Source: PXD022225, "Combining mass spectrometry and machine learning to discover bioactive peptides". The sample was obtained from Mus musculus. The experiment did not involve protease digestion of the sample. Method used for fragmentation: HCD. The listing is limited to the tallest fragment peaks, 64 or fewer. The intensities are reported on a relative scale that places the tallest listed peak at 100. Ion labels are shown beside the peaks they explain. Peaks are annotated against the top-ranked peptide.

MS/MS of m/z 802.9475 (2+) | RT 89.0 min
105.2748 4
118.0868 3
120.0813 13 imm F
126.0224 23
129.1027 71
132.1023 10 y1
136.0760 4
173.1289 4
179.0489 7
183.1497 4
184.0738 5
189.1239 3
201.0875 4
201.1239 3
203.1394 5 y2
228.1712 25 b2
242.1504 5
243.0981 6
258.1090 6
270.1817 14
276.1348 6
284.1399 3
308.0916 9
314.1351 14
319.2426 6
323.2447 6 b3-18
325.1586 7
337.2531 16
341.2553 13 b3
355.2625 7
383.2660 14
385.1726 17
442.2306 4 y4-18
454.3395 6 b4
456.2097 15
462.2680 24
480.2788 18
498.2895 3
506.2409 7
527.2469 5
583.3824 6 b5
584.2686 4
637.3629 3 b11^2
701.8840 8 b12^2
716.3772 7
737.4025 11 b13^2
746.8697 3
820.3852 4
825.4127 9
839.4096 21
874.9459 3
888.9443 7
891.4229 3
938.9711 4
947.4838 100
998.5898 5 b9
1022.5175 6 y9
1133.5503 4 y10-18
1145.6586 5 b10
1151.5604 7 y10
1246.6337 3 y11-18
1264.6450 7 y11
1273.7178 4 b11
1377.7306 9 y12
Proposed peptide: VKLIESKEAFQEAL [near certain]
Modifications: none
Calculated mass: 1603.8821 Da
Error: -1.0 ppm
Intensity explained: 24%
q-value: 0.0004
Taxon: Mus musculus
Precursor neutral mass: 1603.880 Da